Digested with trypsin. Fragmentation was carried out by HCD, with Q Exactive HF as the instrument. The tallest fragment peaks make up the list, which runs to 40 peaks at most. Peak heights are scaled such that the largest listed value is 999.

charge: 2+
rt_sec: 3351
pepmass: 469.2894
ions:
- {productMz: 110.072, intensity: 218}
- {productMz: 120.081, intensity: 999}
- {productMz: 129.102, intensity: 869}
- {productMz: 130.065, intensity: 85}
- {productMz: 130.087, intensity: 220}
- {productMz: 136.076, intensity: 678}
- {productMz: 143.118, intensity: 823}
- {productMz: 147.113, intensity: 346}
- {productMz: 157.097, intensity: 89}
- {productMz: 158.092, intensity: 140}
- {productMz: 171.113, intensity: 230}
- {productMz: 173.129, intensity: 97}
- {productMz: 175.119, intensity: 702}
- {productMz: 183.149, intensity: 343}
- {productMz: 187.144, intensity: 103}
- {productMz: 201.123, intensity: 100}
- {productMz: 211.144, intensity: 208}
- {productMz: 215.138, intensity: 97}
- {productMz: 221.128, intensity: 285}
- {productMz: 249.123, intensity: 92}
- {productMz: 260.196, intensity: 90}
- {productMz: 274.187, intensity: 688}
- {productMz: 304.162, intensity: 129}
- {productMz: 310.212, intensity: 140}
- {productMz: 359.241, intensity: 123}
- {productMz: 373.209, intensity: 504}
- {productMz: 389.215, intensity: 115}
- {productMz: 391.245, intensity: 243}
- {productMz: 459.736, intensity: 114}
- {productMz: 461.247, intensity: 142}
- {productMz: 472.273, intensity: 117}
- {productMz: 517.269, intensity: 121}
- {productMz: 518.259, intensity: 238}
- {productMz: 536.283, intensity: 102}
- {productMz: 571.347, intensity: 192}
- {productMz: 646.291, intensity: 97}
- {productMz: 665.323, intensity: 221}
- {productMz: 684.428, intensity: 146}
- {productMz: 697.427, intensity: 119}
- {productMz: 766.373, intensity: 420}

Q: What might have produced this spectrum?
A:
#1 GVPLVVPEK, 99%

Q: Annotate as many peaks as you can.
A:
- a2, 129.102
- y1-NH3, 130.087
- y1, 147.113
- b2, 157.097
- int VPL, 310.212
- y3, 373.209
- y7++, 391.245
- y4, 472.273
- y5, 571.347
- y6, 684.428
Likely also present: GITFEDVR (2+, m/z 468.74): b2 171.113, y1 175.119, y2 274.187, y3 389.215, y4 518.259, y5 665.323, y6 766.373